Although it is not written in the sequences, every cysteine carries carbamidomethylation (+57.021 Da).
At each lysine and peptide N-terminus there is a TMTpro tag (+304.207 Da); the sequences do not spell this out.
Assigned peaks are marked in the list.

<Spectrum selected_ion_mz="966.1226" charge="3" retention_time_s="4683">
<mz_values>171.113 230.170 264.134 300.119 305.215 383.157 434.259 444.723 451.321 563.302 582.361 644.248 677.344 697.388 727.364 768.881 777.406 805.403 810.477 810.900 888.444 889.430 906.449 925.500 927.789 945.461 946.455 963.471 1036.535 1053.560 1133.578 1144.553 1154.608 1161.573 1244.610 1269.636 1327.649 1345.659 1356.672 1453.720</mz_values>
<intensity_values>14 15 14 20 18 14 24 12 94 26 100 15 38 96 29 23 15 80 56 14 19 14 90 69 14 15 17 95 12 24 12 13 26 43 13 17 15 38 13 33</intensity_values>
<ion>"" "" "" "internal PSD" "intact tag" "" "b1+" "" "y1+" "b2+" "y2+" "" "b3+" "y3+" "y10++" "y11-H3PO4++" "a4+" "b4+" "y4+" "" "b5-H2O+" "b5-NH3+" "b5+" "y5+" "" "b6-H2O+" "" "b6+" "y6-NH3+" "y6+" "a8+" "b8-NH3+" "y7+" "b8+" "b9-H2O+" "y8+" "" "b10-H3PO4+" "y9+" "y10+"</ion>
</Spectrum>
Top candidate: EENQTGPTTT[Phospho]PSDTQDLDMK
Confidence: 90%
Lower-ranked matches: EENQTGPTT[Phospho]TPSDTQDLDMK (5%)
The fragments leave the site open.
Modified residues: phosphorylation on T10; Calculated mass: 2895.3342 Da; Precursor error: +4.1 ppm; Explained intensity: 89%; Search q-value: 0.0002; From protein: Paralemmin-1 (Palm, Q9Z0P4); Position in protein: 354-373

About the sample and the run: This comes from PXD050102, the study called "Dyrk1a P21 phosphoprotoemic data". The sample derives from Mus musculus. The sample: material: whole brain; time: postnatal day 21; extract: phosphopeptide immunoaffinity enrichment. The proteins had been digested by trypsin. Instrument: Orbitrap Fusion, HCD.